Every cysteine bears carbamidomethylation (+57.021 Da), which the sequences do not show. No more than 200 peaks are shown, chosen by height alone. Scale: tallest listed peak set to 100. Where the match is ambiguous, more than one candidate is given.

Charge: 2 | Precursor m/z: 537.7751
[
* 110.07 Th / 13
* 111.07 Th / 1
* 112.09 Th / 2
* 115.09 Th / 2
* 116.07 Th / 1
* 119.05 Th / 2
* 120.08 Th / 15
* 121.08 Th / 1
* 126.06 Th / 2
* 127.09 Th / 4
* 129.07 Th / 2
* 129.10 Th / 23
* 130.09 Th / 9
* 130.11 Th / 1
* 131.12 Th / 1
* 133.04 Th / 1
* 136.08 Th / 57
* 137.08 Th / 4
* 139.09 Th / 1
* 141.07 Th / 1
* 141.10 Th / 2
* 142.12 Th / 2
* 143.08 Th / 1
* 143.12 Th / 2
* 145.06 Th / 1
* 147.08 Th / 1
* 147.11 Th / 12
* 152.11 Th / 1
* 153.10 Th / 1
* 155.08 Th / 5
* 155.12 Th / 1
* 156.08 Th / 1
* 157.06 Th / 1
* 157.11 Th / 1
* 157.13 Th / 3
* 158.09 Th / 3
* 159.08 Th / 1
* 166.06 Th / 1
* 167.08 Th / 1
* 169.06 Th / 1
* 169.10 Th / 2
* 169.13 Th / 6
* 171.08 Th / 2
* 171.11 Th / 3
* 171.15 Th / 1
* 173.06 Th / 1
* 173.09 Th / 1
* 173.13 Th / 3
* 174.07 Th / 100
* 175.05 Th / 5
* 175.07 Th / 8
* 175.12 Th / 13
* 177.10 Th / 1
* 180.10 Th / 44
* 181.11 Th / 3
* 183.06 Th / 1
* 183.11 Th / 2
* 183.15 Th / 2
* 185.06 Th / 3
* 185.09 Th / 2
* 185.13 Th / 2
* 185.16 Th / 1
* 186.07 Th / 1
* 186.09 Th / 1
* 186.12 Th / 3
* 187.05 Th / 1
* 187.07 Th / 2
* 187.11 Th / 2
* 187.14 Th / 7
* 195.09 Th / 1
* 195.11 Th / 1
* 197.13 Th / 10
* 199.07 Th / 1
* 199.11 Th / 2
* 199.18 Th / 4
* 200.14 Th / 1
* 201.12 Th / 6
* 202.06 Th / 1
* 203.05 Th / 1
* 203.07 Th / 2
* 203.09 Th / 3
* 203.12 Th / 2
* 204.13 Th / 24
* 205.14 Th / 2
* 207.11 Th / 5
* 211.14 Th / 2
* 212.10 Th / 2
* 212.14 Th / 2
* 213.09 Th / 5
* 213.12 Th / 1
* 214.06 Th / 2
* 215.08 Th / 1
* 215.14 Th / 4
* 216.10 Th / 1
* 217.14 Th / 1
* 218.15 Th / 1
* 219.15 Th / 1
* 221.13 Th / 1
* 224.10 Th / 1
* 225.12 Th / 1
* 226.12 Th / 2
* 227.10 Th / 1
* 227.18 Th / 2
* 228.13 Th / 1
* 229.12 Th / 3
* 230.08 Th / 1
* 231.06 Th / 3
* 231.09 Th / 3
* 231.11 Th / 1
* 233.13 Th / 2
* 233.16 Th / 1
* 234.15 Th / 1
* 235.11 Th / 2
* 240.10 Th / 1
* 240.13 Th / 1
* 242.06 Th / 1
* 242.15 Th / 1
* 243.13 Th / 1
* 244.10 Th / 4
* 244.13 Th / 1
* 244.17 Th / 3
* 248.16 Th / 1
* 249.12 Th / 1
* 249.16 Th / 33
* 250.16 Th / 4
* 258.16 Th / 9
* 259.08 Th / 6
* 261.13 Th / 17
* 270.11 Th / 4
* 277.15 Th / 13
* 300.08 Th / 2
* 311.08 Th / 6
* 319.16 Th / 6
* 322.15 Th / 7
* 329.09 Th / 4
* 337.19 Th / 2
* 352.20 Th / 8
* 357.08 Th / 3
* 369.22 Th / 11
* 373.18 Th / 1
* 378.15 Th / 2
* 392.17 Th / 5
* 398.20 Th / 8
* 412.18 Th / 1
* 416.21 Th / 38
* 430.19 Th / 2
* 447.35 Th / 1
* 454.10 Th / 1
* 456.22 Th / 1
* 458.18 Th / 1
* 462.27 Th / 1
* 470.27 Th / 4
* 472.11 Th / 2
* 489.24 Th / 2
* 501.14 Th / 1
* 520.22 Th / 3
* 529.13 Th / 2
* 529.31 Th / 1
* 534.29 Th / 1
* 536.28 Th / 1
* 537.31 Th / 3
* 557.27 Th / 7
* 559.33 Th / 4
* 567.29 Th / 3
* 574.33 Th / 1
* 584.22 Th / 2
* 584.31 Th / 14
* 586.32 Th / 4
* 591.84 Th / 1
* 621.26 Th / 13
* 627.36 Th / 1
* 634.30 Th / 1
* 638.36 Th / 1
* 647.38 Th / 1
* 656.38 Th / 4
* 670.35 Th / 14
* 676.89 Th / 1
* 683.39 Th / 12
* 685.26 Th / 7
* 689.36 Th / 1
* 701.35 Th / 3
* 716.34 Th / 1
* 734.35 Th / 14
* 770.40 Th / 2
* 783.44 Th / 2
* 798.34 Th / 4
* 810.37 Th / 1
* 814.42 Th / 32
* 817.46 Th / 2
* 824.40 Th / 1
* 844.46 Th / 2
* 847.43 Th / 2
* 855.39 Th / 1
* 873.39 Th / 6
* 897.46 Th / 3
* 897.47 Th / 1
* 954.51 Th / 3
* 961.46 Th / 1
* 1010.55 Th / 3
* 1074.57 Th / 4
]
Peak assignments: 175.12 = y1 +R, 369.22 = y3 +PP, 470.27 = y4 +T, 584.31 = y5 +N, 683.39 = y6 +V, 814.42 = y7 +M, 961.46 = y8 +M(ox), 261.13 = b2 +LM(ox), 392.17 = b3 +M, 157.11 = y1-H2O, 158.09 = y1-NH3, 352.20 = y3-NH3, 567.29 = y5-NH3, 897.46 = y8-CH4SO, 197.13 = b2-CH4SO, 233.13 = a2, 112.09 = immonium R-NH3
Proposed peptide: LM(ox)MVNTPPR
Confidence: confident
Lower-ranked matches: none in contention
PTMs: oxidation on M2
Molecular formula: C45H79N13O13S2
Monoisotopic mass: 1073.5362 Da
Precursor error: -0.5 ppm
Explained intensity: 15%
Bond coverage: 7 of 8
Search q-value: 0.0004
Observed mass: 1073.536 Da
Order not shown by the fragments: none

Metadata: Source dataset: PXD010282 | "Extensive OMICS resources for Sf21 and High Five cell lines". The study's record names Spodoptera frugiperda and Trichoplusia ni. Sample details: strain: Sf21; material: cells; extract: tryptic peptides, high pH reversed-phase prefractionated; method: MaxQuant Andromeda peak list, HCD FTMS. Digestion was done with trypsin. These are deconvoluted peaks, so an ion of higher charge, the precursor included, can appear at its 1+ m/z.